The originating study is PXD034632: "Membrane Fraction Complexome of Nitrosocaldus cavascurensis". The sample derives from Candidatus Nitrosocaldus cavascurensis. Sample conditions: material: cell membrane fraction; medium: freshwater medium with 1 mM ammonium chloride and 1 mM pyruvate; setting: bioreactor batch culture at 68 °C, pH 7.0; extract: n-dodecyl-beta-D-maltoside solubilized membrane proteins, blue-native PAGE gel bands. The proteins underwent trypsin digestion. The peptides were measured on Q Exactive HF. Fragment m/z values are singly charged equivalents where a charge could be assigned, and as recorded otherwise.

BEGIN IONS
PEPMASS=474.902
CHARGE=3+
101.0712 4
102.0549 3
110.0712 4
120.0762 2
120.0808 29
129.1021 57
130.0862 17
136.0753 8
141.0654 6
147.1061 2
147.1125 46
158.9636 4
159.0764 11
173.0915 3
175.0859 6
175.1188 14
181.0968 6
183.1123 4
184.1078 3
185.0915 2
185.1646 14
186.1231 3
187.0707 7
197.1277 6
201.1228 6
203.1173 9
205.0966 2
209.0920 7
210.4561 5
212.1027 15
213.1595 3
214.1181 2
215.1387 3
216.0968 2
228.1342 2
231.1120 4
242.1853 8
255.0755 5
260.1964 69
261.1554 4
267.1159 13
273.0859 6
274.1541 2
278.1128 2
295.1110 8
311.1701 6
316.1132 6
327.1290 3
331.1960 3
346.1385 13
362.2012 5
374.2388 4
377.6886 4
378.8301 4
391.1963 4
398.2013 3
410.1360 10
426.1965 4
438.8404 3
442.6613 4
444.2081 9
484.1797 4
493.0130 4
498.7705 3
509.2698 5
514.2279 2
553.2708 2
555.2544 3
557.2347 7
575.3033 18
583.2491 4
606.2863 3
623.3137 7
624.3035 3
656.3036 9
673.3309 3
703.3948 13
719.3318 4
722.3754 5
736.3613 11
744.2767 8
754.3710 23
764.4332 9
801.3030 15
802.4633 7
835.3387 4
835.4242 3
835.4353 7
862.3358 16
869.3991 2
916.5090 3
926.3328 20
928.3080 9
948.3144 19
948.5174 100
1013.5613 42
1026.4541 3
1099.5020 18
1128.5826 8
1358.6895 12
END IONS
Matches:
1) M[+15.9949]FDPNVKAEDIK - 99%
PTMs: oxidation on M1
Calculated monoisotopic mass: 1421.6861 Da
Matched intensity: 45%
Cleavages seen: 8 of 11
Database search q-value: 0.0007
Taxon: Candidatus Nitrosocaldus
Precursor neutral mass: 1421.684 Da
Order taken from the database: M1-F2, A8-D10
Peaks accounted for: 102.05 imm E, 120.08 imm F, 129.10 y1-H2O, 130.09 y1-NH3, 147.11 y1, 231.11 b2-CH4SO, 242.19 y2-H2O, 260.20 y2, 267.12 a2, 295.11 b2, 311.17 internal PNV, 316.11 internal AED, 327.13 internal DPN, 346.14 b3-CH4SO, 410.14 b3, 426.20 internal DPNV, 444.21 internal KAED, 498.77 y9-NH3++, 557.23 b5-CH4SO, 575.30 y5, 656.30 b6-CH4SO, 703.39 y6, 802.46 y7, 916.51 y8, 1013.56 y9, 1099.50 b10-CH4SO, 1128.58 y10